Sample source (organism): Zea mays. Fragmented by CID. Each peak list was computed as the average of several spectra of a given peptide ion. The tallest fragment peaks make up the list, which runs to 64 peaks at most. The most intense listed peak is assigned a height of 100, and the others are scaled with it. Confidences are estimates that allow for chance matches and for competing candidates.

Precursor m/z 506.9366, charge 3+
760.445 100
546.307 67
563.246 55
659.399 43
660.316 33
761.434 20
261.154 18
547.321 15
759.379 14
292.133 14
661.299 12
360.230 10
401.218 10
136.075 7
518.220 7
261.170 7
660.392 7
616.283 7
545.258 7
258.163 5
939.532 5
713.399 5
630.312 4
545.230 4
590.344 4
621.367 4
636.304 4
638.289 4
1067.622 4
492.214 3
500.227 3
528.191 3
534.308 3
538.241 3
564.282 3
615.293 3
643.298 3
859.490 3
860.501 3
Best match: YQAAEPVTLWVNK
Assignment confidence: 99%
PTMs: none | Matched intensity: 76% | Cleavages seen: 8 of 12
Fragment assignments: 136.075: immonium Y; 261.154: y2; 292.133: b2; 360.230: y3; 401.218: int(TLW); 534.308: y9-H2O 2+; 545.230: b5-H2O; 546.307: y4; 563.246: b5; 643.298: b6-NH3; 659.399: y5; 660.316: b6; 660.392: y5 isotope; 759.379: b7; 760.445: y6; 859.490: y7; 860.501: y7 isotope; 939.532: y8-NH3; 1067.622: y9-H2O